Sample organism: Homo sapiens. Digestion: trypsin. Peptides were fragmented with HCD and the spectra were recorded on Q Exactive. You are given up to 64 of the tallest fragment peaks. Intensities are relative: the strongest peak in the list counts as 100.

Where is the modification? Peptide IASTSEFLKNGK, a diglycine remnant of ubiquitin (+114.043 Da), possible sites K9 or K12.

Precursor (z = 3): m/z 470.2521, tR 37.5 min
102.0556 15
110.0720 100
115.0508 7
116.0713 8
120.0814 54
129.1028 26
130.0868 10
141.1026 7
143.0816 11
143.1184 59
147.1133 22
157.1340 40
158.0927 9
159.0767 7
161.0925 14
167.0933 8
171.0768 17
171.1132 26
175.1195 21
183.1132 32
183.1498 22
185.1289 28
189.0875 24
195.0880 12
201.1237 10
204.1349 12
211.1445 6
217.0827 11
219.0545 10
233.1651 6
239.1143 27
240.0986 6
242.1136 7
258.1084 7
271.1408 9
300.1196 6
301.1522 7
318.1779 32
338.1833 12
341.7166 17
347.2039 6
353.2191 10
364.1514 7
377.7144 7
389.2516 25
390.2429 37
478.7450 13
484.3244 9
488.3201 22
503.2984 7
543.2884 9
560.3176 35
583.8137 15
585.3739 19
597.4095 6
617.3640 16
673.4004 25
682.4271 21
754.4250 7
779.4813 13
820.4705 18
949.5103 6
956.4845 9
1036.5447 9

The modification is located at K9, i.e. IASTSEFLK(gg)NGK. What is seen for y1 at 147.1133 and y2 at 204.1349 fits K9 and does not fit K12.

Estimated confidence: 99%
Assigned peaks: imm E 102.06 | imm F 120.08 | y1-H2O 129.10 | y1-NH3 130.09 | y1 147.11 | a2 157.13 | b2 185.13 | y2 204.13 | y3-NH3 301.15 | y3 318.18 | internal-SEF 364.15 | internal-FLK(gg) 503.30 | y4-NH3 543.29 | y4 560.32 | y5 673.40 | y6 820.47 | y7 949.51 | y8 1036.54